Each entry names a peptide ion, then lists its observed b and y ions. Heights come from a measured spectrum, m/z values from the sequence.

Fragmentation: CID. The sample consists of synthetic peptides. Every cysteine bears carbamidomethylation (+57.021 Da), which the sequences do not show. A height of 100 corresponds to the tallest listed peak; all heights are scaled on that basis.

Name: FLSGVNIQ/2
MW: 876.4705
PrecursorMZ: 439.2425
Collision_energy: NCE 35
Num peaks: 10
147.0764 7 y1
260.1605 6 y2
261.1598 4 b2
348.1918 1 b3
374.2034 76 y3
504.2816 100 b5
530.2933 2 y5
617.3253 7 y6
618.3246 10 b6
731.4086 17 b7

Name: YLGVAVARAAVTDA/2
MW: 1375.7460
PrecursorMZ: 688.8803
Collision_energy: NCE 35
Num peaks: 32
205.0819 3 y2
277.1547 5 b2
306.1296 24 y3
334.1761 5 b3
405.1980 32 y4
415.7478 1 b8++
433.2445 7 b4
451.2664 2 b9++
472.7616 2 y10++
476.2351 9 y5
486.7849 9 b10++
504.2816 10 b5
522.2958 5 y11++
536.3191 16 b11++
547.2722 7 y6
550.8066 2 y12++
586.8430 37 b12++
603.3501 17 b6
607.3486 2 y13++
644.3564 100 b13++
674.3872 13 b7
703.3734 12 y7
774.4105 21 y8
830.4883 11 b8
873.4789 17 y9
901.5254 12 b9
944.5160 34 y10
972.5625 61 b10
1043.5844 3 y11
1071.6310 88 b11
1100.6058 13 y12
1172.6786 7 b12

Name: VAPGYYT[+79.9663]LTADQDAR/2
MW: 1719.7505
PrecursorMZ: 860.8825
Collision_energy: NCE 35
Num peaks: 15
488.2504 1 b5
489.2416 3 y4
604.2686 4 y5
651.3137 2 b6
675.3057 7 y6
727.3034 31 y12++
776.3533 100 y7
811.3483 5 y14++
832.3277 4 b7
889.4374 2 y8
945.4117 2 b8
1046.4595 1 b9
1070.4514 2 y9
1232.5234 2 b11
1233.5148 3 y10

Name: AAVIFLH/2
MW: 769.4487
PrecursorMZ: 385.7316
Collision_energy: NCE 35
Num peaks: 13
143.0815 24 b2
156.0768 17 y1
242.1499 33 b3
269.1608 8 y2
314.6945 100 y5++
350.2130 23 y6++
355.2340 21 b4
416.2292 48 y3
502.3024 5 b5
529.3133 89 y4
615.3865 4 b6
628.3817 80 y5
699.4188 3 y6